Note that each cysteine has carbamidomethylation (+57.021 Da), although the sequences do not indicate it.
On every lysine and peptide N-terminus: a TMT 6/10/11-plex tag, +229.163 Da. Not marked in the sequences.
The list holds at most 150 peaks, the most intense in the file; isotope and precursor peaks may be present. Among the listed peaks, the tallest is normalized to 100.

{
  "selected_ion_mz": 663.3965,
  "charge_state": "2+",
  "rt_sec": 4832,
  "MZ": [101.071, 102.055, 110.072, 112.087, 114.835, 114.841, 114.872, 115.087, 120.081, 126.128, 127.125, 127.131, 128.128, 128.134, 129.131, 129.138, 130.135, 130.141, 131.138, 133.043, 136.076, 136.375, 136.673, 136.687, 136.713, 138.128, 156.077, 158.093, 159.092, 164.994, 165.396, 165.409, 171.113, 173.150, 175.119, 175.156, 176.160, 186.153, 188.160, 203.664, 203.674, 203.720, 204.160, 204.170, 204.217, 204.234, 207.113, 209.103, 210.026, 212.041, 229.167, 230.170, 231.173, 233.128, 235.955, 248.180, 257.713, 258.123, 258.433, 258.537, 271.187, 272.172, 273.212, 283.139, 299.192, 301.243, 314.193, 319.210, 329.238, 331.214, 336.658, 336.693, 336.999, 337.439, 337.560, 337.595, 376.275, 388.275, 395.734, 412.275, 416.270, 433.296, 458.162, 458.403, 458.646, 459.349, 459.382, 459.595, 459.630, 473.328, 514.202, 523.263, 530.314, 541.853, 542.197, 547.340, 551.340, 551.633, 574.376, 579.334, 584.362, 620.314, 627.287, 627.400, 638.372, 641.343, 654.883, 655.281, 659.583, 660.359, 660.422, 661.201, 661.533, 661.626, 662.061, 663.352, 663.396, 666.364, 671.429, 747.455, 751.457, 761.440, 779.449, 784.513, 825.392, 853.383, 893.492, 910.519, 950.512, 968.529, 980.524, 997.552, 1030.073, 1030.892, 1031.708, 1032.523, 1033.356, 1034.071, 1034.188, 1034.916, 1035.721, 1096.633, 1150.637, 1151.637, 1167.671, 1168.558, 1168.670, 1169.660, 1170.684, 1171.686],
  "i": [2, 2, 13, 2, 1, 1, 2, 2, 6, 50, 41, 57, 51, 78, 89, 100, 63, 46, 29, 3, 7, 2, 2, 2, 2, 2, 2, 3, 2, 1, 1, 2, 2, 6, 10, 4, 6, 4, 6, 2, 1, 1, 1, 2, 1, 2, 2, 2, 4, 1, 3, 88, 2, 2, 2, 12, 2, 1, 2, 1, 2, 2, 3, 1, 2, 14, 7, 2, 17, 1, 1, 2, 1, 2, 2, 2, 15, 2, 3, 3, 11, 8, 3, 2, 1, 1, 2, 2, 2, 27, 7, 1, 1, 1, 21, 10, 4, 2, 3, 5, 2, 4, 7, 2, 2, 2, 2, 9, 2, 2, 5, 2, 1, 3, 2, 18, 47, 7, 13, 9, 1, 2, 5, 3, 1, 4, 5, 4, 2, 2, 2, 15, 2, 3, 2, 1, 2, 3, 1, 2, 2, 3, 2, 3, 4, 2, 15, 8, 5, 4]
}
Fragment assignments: y(1) +K at 376.275, y(2) +G at 433.296, y(3) +N at 547.340, y(4) +L at 660.422, y(5) +S at 747.455, y(6) +Y at 910.519, y(7) +S at 997.552, b(1) +V at 329.238, b(2) +S at 416.270, b(3) +Y at 579.334, b(4) +S at 666.364, b(5) +L at 779.449, b(6) +N at 893.492, b(7) +G at 950.512, y(3)-NH3 at 530.314, y(7)-NH3 at 980.524, b(5)-H2O at 761.440, a(1) at 301.243, a(2) at 388.275, a(3) at 551.340, a(4) at 638.372, a(5) at 751.457, precursor-NH3(2+) at 654.883, precursor(2+) at 663.396, immonium Y at 136.076, cleaved tag at 230.170, tag reporter at 126.128, tag reporter at 127.125, tag reporter at 127.131, tag reporter at 128.128, tag reporter at 128.134, tag reporter at 129.131, tag reporter at 129.138, tag reporter at 130.135, tag reporter at 130.141, tag reporter at 131.138, cleaved tag 13C at 231.173
Match: VSYSLNGK
Est. probability: 0.99
Competing matches: none in contention
Precursor mass error: +2.1 ppm
Intensity explained: 70%
Bonds covered: 7 of 7
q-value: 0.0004
Neutral mass: 1324.778 Da
Stretches of unproven order: none

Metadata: Biological source: Mus musculus. Recorded for this sample: material: primary lung fibroblasts; tmt channels: control, hypoosmotic, hyperosmotic, low temperature, high temperature (duplicates) mixed in one run. Peptides were generated by digestion with trypsin. Note that the data were acquired on Q Exactive with HCD fragmentation.